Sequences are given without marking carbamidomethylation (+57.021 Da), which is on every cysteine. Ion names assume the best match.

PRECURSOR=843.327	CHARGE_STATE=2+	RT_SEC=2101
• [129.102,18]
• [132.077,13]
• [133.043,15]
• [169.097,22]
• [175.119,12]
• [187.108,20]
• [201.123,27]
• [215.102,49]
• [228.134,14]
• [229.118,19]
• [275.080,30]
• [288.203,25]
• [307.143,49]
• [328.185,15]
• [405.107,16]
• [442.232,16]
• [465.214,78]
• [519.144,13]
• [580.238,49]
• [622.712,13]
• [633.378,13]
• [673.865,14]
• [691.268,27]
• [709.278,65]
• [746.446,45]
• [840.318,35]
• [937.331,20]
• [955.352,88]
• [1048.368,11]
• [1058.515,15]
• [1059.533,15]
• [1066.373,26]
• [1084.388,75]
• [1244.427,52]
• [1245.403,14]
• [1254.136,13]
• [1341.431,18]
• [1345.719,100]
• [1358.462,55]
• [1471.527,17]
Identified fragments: 129.102 [y1-H2O] | 133.043 [C(cam) immonium] | 187.108 [a2] | 201.123 [internal DI-CO] | 215.102 [b2] | 228.134 [internal IN] | 229.118 [internal DI] | 275.080 [internal NC] | 307.143 [y2] | 328.185 [b3] | 405.107 [internal CED] | 442.232 [b4] | 465.214 [y4] | 580.238 [y5] | 622.712 [y10²⁺] | 691.268 [y6-H2O] | 709.278 [y6] | 840.318 [y7] | 937.331 [y8-H2O] | 955.352 [y8] | 1066.373 [y9-H2O] | 1084.388 [y9] | 1244.427 [y10] | 1341.431 [y11-NH3] | 1358.462 [y11]
Top hit: VDINCEDMEDGTCK
Estimated confidence: near certain, 99%
Next best: nothing close
PTMs: only the fixed ones | Molecular formula: C64H104N18O29S3 | Monoisotopic mass: 1684.6379 Da | Cleavages seen: 10 of 13 | Source protein: Filamin-C (Flnc, Q8VHX6) | Residues: 2085-2098 | Taxon: Mus musculus | Observed mass: 1684.639 Da

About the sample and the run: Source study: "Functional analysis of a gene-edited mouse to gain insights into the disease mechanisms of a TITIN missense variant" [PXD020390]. Taxonomy: Mus musculus. The sample: material: heart. Protein cleavage by trypsin. What were the spectra measured on? Q Exactive.